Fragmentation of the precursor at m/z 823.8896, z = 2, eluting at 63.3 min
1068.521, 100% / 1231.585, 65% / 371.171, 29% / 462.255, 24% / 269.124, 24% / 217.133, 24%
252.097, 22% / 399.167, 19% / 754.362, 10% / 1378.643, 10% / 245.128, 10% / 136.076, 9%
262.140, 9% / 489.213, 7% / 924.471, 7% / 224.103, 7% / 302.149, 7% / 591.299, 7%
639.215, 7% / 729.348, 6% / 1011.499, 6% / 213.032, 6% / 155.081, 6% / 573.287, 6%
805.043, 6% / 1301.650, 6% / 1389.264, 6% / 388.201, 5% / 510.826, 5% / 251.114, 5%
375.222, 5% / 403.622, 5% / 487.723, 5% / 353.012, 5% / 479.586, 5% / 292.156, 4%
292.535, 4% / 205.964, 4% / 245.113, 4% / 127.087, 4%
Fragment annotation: 262.14 y_2, 375.22 y_3, 462.26 y_4, 591.30 y_5, 754.36 y_6, 924.47 y_8, 1011.50 y_9, 1068.52 y_10, 1231.59 y_11, 1378.64 y_12, 269.12 b_3, 245.11 y_2-NH3, 573.29 y_5-H2O, 729.35 y_13-H2O++, 251.11 b_3-H2O, 252.10 b_3-NH3, 399.17 b_4-NH3, 127.09 int(GP-CO), 155.08 int(GP), 217.13 int(PF-CO), 245.13 int(PF), 302.15 int(GPF), 136.08 imm Y
ID: NGPFYGSVAYESLDK, 0.99
Elemental formula: C75H107N17O25 | Calculated mass: 1645.7624 Da | Error: +1.4 ppm | Intensity explained: 77% | Protein: Porin domain-containing protein (THSYN_28225, A0A2K8UHC5) | Neutral mass: 1645.765 Da

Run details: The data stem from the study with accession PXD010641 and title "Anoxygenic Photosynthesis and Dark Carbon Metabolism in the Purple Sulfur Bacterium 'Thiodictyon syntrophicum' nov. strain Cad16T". The sample was prepared from Candidatus Thiodictyon syntrophicum str. Cad16. Recorded for this sample: strain: Cad16T; genome: GCA_002813775.1; material: cells from in situ dialysis bag culture; medium: autotrophic Pfennig's medium II; setting: Lake Cadagno chemocline, in situ. The peptides come from proteins digested with trypsin. Fragmentation: HCD; instrument: Q Exactive.